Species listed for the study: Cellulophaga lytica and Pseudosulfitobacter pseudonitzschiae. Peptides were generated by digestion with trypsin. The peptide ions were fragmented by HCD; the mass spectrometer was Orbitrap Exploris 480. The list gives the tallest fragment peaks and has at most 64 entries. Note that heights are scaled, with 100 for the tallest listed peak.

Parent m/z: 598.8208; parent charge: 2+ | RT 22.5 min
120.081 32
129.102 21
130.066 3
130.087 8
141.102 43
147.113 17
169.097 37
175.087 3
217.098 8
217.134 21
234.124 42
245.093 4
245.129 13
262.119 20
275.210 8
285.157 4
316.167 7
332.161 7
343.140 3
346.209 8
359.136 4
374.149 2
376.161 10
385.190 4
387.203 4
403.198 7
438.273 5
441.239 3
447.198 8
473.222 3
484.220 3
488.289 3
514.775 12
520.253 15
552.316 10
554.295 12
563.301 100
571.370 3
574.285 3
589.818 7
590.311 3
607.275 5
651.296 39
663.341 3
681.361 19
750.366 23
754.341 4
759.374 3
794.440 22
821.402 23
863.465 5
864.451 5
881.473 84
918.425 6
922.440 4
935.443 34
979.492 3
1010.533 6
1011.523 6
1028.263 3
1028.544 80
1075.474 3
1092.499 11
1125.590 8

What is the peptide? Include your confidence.
APFSLENYKK (99%)

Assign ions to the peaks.
120.08 -> imm(F), 129.10 -> y1-H2O, 130.09 -> y1-NH3, 141.10 -> a2, 147.11 -> y1, 169.10 -> b2, 217.13 -> int PF-CO, 245.13 -> int PF, 275.21 -> y2, 316.17 -> b3, 332.16 -> int PFS, 385.19 -> b4-H2O, 403.20 -> b4, 438.27 -> y3, 441.24 -> y7(2+), 514.78 -> y8(2+), 552.32 -> y4, 554.30 -> y9-H2O(2+), 563.30 -> y9(2+), 574.29 -> int PFSLE, 589.82 -> precursor-H2O(2+), 590.31 -> precursor-NH3(2+), 663.34 -> y5-H2O, 681.36 -> y5, 759.37 -> b7, 794.44 -> y6, 863.47 -> y7-H2O, 864.45 -> y7-NH3, 881.47 -> y7, 922.44 -> b8, 1010.53 -> y8-H2O, 1011.52 -> y8-NH3, 1028.54 -> y8, 1125.59 -> y9

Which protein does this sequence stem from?
Beta-Ala-His dipeptidase (Celly_1612, F0RA92, Cellulophaga lytica), residues 270 to 279.

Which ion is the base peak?
The peak at m/z 563.301 belongs to y9(2+), i.e. the last 9 residues (PFSLENYKK), charge 2+.